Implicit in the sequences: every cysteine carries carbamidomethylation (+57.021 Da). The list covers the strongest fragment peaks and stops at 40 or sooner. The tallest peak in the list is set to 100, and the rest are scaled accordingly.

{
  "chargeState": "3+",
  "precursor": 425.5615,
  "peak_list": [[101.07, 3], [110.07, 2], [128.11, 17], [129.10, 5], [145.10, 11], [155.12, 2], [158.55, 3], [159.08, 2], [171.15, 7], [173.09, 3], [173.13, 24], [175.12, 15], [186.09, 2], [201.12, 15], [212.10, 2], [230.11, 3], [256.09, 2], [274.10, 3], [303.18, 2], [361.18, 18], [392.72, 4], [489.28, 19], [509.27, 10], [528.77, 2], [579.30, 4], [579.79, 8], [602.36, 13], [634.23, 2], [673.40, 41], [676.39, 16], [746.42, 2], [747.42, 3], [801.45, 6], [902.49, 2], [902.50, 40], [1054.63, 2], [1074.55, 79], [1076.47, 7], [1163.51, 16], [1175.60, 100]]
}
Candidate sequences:
  VTGDTQALKGER 99%
Mods: none
Precursor error: +0.0 ppm
Share of listed intensity explained: 80%
Backbone bonds with an ion: 10 of 11
From protein: Bifunctional protein Aas (aas, P31119)
Protein positions: 18-29
Order not fixed by the main ion series: G10-E11
Explained peaks:
| m/z | ion |
|---|---|
| 101.07 | Q immonium |
| 159.08 | int. TG |
| 173.13 | a2 |
| 175.12 | y1 |
| 201.12 | b2 |
| 212.10 | int. TQ-18 |
| 230.11 | int. TQ |
| 256.09 | int. TGD-18 |
| 274.10 | int. TGD |
| 361.18 | y3 |
| 392.72 | y7-17(2+) |
| 489.28 | y4 |
| 509.27 | y9(2+) |
| 528.77 | y10-18(2+) |
| 579.30 | y11-18(2+) |
| 579.79 | y11-17(2+) |
| 602.36 | y5 |
| 673.40 | y6 |
| 801.45 | y7 |
| 902.50 | y8 |
| 1074.55 | y10 |
| 1175.60 | y11 |

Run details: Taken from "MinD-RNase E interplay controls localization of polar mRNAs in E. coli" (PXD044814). The sample is from Escherichia coli. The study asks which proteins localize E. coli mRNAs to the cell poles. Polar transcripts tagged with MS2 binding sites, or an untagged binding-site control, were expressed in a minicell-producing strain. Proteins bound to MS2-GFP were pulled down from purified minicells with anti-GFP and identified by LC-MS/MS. Experimental condition: strain: chi1488 (minicell-producing); material: minicells (cell poles); extract: anti-GFP pull-down of MS2-GFP-bound RNA, on-bead tryptic digest. Proteins were cut into peptides with trypsin. Which instrument? Q Exactive Plus. Where isotope peaks gave a fragment's charge, it was converted to its singly charged m/z.